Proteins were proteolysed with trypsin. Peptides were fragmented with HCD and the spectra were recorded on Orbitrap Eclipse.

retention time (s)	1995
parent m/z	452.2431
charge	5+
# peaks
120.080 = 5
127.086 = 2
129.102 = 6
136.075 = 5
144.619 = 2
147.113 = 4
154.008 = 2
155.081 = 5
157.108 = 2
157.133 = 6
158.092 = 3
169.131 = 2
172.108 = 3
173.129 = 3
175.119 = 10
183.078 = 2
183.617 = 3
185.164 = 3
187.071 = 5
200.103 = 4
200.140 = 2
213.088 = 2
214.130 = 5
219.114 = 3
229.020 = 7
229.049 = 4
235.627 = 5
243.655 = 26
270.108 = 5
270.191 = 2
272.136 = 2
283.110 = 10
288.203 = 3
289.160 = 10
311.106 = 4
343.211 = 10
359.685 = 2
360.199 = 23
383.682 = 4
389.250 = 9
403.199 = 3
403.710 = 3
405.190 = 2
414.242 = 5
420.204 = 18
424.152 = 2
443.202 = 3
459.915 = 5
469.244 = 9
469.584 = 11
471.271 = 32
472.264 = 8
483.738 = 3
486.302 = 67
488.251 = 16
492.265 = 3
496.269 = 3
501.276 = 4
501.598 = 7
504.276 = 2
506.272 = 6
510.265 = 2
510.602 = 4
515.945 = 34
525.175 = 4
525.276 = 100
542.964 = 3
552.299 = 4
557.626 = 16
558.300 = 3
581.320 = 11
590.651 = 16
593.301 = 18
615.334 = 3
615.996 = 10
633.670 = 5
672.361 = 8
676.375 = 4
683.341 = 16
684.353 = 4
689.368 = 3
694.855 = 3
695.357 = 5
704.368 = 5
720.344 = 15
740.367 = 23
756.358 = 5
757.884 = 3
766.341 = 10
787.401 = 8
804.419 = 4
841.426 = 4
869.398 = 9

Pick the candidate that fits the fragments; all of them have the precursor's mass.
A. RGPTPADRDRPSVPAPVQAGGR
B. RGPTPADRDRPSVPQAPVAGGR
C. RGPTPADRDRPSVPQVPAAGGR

It's A: RGPTPADRDRPSVPAPVQAGGR. Count of matched b and y ions: 15 for A, 10 for B and 10 for C.

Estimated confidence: secure, 99%
Fragment matches: {"y1": 175.119, "y3": 289.160, "y4": 360.199, "y5": 488.251, "y14+++": 469.584, "y18+++": 615.996, "b2": 214.130, "b7": 695.357, "b9++": 483.738, "b13+++": 469.244, "b14+++": 501.598, "b15++": 787.401, "b15+++": 525.276, "b16+++": 557.626, "b17+++": 590.651, "y1-H2O": 157.108, "y1-NH3": 158.092, "y3-NH3": 272.136, "b5-NH3": 492.265, "b13-NH3++": 694.855, "int. PVQAGG": 510.265}
Probably co-isolated: RLGSGPDGEPTIR, 3+, precursor 452.24. Ions: b2 270.191, y2 288.203, y3 389.250, b4 414.242, y4 486.302, y6 672.361, b7 683.341, b8 740.367